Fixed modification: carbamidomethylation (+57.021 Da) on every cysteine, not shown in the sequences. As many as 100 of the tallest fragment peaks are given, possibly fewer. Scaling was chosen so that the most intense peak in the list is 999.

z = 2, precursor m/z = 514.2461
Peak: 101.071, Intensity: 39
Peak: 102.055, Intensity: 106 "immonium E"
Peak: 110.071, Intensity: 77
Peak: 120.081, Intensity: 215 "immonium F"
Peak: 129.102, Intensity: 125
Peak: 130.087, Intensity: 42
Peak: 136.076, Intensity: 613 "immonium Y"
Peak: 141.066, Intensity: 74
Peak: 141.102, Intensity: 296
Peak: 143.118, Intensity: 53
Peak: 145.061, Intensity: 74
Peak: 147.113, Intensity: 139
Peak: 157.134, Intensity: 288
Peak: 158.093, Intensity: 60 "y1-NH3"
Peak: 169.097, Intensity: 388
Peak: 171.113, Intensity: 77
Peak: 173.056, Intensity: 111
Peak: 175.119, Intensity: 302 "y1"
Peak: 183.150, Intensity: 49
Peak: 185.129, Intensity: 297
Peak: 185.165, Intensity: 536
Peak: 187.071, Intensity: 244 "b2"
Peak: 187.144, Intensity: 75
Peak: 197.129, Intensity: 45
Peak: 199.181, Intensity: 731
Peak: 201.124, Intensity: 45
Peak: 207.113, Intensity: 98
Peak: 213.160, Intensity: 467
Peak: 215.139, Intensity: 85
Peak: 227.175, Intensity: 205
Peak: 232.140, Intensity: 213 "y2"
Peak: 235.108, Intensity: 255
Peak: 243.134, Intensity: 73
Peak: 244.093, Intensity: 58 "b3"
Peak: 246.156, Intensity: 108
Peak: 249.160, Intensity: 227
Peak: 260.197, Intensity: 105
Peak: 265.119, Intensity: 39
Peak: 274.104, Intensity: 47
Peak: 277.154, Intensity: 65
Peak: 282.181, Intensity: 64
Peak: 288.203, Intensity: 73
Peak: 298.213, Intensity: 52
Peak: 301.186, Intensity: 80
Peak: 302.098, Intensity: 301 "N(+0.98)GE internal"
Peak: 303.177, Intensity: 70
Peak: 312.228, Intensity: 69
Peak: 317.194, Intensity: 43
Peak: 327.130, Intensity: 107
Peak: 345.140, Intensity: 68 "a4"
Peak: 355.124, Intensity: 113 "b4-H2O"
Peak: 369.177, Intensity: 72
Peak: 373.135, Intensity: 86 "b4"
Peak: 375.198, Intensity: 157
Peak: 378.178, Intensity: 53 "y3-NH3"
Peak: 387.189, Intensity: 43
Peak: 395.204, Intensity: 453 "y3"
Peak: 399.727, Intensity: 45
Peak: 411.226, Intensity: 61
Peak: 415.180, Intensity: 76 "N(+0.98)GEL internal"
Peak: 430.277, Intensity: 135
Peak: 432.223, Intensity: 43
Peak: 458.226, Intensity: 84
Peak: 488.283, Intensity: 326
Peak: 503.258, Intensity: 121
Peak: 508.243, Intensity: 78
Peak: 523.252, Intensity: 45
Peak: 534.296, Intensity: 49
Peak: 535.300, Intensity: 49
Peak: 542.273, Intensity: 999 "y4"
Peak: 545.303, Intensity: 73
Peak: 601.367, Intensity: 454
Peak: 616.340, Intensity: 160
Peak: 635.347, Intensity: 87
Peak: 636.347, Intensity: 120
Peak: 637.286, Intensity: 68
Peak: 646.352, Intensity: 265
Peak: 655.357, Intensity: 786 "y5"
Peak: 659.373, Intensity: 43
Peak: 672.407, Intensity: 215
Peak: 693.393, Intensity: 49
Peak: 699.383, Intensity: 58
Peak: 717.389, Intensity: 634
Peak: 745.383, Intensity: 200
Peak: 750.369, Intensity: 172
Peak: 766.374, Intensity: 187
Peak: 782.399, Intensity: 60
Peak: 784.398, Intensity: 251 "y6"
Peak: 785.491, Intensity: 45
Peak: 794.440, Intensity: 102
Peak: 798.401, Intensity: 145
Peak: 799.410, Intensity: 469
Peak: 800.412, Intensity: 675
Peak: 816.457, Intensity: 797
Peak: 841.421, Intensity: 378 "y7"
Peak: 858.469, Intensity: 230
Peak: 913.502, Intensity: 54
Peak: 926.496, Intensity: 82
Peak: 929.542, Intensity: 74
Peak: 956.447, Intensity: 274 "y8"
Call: AN(+0.98)GELFYGR (confidence 99%)
Modified residues: deamidation on N2
Precursor mass error: +0.6 ppm
Share of listed intensity explained: 31%
Cleavages seen: 8 of 8
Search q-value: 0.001
Order not fixed by the main ion series: none

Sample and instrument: The proteins had been digested by trypsin. The peptide ions were fragmented by HCD; the mass spectrometer was Orbitrap Exploris 480.